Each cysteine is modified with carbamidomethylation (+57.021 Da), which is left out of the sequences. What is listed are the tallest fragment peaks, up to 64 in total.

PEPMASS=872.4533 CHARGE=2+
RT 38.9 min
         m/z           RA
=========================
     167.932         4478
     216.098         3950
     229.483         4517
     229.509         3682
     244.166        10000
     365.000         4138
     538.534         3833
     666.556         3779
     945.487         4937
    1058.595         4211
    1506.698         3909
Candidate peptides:
1. NTENNLICDISLIPK - 60%
Measured neutral mass: 1742.892 Da
Marked peaks:
| m/z | ion |
|---|---|
| 216.10 | b2 |
| 244.17 | y2 |
| 1058.60 | y9 |

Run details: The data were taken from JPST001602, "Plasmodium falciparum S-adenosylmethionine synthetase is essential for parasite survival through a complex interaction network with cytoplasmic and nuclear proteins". Recorded for this sample: organism: Plasmodium falciparum; strain: NF54; extract: streptavidin pull-down of biotinylated proteins; method: nanoLC-MS/MS Orbitrap Exploris 480 DDA positive mode. Peptides were generated by digestion with trypsin. Fragmentation = HCD.